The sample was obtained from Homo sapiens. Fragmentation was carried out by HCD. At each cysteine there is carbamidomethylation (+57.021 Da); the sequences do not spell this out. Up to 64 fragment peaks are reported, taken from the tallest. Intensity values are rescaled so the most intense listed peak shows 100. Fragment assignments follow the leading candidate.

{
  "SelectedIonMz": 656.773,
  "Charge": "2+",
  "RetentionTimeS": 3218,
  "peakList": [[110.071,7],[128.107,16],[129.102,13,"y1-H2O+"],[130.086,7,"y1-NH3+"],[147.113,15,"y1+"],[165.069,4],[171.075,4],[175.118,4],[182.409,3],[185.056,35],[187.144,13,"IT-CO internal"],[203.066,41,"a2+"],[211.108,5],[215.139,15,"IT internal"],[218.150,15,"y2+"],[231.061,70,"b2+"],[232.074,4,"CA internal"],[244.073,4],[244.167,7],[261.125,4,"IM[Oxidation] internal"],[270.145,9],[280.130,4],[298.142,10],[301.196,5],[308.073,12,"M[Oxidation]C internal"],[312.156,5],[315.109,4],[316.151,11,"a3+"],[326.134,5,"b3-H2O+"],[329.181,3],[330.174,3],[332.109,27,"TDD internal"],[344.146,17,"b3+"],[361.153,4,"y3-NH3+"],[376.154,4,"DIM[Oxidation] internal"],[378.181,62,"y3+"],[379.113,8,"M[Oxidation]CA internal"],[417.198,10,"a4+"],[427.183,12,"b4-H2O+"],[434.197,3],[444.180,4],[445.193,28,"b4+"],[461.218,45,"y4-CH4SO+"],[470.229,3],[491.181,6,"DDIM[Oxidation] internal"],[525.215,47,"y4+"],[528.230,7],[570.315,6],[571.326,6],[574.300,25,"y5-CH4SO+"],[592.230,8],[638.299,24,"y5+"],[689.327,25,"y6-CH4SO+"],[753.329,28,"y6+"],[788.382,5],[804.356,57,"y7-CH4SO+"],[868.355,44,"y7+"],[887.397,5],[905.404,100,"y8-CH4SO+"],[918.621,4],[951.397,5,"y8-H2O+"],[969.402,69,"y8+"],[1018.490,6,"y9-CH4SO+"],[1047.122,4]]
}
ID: DDITDDIM[Oxidation]CAK
Match confidence: confident
Mods: oxidation on M8 | Calculated monoisotopic mass: 1311.5323 Da | Explained intensity: 82% | Bond coverage: 9 of 10 | Protein match: Alpha-lactalbumin (LALBA, P00709) | Protein positions: 102-112 | Protein's organism: Homo sapiens | Order not fixed by the main ion series: none